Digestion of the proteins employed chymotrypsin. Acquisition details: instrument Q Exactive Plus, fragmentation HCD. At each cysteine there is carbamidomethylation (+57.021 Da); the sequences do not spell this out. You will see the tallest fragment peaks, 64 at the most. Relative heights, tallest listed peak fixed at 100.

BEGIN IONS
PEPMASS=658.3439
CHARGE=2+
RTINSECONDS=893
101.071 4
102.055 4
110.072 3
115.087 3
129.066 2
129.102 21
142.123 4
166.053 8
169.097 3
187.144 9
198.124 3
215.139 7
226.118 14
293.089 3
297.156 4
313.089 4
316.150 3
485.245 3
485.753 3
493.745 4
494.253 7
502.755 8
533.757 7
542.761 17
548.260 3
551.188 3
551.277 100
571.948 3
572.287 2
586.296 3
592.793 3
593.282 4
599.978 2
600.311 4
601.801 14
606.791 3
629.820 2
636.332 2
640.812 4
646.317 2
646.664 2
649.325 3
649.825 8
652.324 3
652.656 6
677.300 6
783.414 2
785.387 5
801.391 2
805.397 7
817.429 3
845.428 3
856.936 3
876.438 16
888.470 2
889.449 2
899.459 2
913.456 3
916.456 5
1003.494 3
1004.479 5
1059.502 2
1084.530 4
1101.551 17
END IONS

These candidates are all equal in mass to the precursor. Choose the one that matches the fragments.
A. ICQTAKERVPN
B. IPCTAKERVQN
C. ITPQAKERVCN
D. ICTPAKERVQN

The answer is ITPQAKERVCN, option C. The counts of b and y ions that match are 2 for A, 1 for B, 11 for C and 1 for D.

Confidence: 0.99
Peaks accounted for:
293.089	y_2
548.260	y_4
677.300	y_5
805.397	y_6
876.438	y_7
1004.479	y_8
502.755	y_8++
1101.551	y_9
551.277	y_9++
601.801	y_10++
215.139	b_2
493.745	y_8-H2O++
1084.530	y_9-NH3
542.761	y_9-NH3++
592.793	y_10-H2O++
593.282	y_10-NH3++
494.253	b_5-NH3
187.144	a_2
649.325	parent-H2O++
649.825	parent-NH3++
198.124	internal PQ-CO
226.118	internal PQ
297.156	internal PQA
101.071	Imm-Q
102.055	Imm-E